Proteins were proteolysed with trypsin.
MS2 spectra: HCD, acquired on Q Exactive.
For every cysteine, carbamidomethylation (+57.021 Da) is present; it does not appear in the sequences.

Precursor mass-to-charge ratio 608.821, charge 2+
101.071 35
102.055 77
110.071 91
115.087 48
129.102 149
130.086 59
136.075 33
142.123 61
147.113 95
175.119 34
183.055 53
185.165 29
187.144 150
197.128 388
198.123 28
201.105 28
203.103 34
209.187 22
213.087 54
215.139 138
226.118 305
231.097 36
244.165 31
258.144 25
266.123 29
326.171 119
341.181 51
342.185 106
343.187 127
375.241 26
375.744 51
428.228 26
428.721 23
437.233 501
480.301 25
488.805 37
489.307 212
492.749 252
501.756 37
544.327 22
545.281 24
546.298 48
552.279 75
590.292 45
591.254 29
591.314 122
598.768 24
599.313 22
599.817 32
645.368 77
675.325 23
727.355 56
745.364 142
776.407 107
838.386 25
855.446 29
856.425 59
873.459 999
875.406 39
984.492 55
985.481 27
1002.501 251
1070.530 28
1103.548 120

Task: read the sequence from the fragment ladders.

Precursor neutral mass is 1215.627 Da (m/z 608.821, charge state 2+).

y ladder as read from the C-terminus, with water plus a proton (19.018) as the base:
y1 147.113: +128.095 = K
y? 546.298: +399.185 = a stretch of undetermined residues
y? 645.368: +99.070 = V
y? 776.407: +131.039 = M
y? 873.459: +97.052 = P
y? 1002.501: +129.042 = E
y? 1103.548: +101.047 = T
Beyond the last y ion, up to the whole peptide (MH+): 113.09 = L/I

b fragments, read from the N-terminus, starting with one proton (1.007):
b2 215.139: +214.132 = maybe L/I + T; order not shown
b? 1070.530: +855.391 = a stretch of undetermined residues
From the end of the b ladder to the whole peptide (MH+, less water): 128.09 = K

These singly charged ions give only part of the sequence: LTEPMV[399.185]K. Any L could be I.

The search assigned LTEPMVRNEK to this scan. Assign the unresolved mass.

399.185 = RNE (calculated 399.187)
The peptide's calculated mass is 1215.628 Da.

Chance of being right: 0.99
Peak annotations: 102.06 -> immonium E; 129.10 -> y1-H2O; 130.09 -> y1-NH3; 147.11 -> y1; 187.14 -> a2; 197.13 -> b2-H2O; 203.10 -> internal TE-CO; 213.09 -> internal TE-H2O; 215.14 -> b2; 231.10 -> internal TE; 258.14 -> y2-H2O; 326.17 -> b3-H2O; 428.23 -> y7-H2O^2+; 428.72 -> y7-NH3^2+; 437.23 -> y7^2+; 492.75 -> y8-H2O^2+; 501.76 -> y8^2+; 546.30 -> y4; 552.28 -> y9^2+; 599.82 -> p-H2O^2+; 645.37 -> y5; 727.36 -> internal PMVRNE; 776.41 -> y6; 855.45 -> y7-H2O; 856.43 -> y7-NH3; 873.46 -> y7; 984.49 -> y8-H2O; 985.48 -> y8-NH3; 1002.50 -> y8; 1070.53 -> b9; 1103.55 -> y9